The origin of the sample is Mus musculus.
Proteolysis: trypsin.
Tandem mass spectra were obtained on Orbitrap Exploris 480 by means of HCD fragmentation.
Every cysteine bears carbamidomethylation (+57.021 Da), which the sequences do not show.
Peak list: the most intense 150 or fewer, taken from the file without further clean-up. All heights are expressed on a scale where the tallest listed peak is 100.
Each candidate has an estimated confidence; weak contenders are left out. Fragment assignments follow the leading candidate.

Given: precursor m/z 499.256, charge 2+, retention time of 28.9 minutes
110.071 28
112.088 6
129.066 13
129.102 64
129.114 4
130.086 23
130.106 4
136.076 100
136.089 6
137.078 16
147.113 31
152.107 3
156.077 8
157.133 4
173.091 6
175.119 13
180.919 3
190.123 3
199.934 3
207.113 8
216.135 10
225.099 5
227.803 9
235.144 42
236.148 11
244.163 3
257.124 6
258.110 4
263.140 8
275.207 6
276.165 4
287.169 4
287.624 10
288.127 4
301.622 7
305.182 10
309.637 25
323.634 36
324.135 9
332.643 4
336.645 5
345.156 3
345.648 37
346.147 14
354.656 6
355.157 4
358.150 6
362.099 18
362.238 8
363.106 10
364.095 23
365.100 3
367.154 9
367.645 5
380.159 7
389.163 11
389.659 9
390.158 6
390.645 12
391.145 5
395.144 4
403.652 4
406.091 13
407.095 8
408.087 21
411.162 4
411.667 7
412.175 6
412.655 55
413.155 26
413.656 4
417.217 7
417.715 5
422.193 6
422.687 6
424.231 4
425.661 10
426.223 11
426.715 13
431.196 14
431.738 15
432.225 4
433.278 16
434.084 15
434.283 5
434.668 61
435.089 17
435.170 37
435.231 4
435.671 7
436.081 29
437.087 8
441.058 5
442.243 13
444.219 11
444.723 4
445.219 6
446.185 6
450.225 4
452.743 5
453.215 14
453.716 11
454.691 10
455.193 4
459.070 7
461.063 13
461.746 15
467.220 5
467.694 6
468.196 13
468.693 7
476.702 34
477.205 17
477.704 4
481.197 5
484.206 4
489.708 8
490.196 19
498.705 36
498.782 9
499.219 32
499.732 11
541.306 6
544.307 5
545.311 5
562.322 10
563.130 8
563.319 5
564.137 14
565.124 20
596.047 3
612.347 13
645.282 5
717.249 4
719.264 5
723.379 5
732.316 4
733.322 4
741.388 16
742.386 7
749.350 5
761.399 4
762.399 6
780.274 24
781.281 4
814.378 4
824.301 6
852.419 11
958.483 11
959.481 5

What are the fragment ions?
y1 = 147.11, y3 = 305.18, y4 = 442.24, y5 = 541.31, y6 = 612.35, y7 = 741.39, y8²⁺ = 435.23, b2 = 129.07, b3 = 257.12, y1-H2O = 129.10, y1-NH3 = 130.09, y3-H2O = 287.17, y4-H2O = 424.23, y7-H2O = 723.38, y8-NH3 = 852.42, y8-H2O²⁺ = 426.22, y8-NH3²⁺ = 426.72, y9-H2O²⁺ = 461.75, H immonium = 110.07, y1-H2O+i = 130.11, y7+i = 742.39

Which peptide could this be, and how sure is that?
  GAQEAVHSAK, probability 99%